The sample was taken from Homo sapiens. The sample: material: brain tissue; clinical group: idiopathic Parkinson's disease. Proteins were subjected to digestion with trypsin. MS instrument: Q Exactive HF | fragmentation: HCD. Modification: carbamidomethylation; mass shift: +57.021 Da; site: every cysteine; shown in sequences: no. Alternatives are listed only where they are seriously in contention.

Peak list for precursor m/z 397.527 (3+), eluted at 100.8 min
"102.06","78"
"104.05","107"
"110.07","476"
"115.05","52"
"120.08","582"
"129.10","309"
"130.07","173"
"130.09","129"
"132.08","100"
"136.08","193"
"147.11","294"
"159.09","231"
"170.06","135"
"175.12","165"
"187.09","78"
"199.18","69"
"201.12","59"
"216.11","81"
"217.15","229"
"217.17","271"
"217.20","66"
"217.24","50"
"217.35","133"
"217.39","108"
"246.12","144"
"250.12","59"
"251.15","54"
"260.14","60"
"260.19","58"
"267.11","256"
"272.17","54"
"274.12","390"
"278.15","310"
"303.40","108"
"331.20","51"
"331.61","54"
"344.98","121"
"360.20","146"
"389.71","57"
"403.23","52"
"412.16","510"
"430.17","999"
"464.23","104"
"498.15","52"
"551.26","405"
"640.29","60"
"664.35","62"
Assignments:
147.11	y1
278.15	y2
464.23	y3
551.26	y4
664.35	y5
267.11	b2
430.17	b3
129.10	y1-H2O
130.09	y1-NH3
260.14	y2-H2O
412.16	b3-H2O
201.12	int(LS)
246.12	int(SW-CO)
274.12	int(SW)
102.06	imm. E
104.05	imm. M
110.07	imm. H
136.08	imm. Y
159.09	imm. W
Top hit: HEYPLSWMK
Assignment confidence: 99%
Modifications: none; Chemical formula: C56H79N13O14S; Monoisotopic mass: 1189.5590 Da; Intensity explained: 61%; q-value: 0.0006; Protein's organism: Homo sapiens; Precursor neutral mass: 1189.559 Da